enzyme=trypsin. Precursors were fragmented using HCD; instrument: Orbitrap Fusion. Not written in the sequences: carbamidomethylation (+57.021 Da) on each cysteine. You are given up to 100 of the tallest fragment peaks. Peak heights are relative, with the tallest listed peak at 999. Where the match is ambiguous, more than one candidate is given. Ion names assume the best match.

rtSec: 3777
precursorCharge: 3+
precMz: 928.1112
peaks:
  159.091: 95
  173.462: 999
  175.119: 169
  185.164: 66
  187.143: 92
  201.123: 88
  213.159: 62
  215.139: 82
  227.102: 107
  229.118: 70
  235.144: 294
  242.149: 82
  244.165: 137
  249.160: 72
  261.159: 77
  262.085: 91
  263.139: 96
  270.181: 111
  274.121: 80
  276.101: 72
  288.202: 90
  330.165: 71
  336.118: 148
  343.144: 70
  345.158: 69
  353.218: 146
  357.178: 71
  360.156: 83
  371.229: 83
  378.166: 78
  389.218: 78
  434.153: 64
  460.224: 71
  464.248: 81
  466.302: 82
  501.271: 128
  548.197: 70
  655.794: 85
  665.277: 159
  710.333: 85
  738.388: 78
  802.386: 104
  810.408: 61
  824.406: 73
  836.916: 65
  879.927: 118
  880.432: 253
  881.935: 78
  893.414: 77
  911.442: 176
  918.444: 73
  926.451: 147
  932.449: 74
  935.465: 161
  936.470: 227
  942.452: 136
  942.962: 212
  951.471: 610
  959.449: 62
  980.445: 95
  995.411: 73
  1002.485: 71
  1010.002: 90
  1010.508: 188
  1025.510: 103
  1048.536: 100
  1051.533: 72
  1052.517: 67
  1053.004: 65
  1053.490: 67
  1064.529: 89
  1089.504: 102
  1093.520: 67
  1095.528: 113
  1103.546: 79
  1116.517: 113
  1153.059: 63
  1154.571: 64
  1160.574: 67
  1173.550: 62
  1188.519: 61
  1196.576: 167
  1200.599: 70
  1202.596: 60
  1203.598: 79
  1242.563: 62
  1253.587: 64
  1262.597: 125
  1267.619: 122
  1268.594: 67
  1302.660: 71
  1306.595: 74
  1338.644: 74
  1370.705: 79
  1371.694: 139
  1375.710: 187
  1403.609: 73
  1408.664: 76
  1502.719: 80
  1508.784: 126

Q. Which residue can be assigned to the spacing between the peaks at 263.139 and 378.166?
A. Measured gap 115.027 versus residue mass 115.027: a match to aspartate (D).

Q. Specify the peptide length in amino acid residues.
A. 27 amino acid residues.

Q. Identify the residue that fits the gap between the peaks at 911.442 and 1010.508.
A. Here the gap is 99.066, a match for valine (V) with its residue mass of 99.068.

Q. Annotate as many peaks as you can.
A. {"175.119": "y1", "460.224": "y4", "824.406": "y8", "911.442": "y9", "1010.508": "y10", "1196.576": "y12", "1267.619": "y13", "1338.644": "y14", "879.927": "y18^2+", "936.470": "y19^2+", "1010.002": "y20^2+", "1095.528": "y22^2+", "802.386": "y24^3+", "263.139": "b2", "378.166": "b3", "360.156": "b3-18", "235.144": "a2"}

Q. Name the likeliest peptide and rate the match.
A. VYDTNGNFISGLYAAGEVSGGLHGNNR (prob. 99%)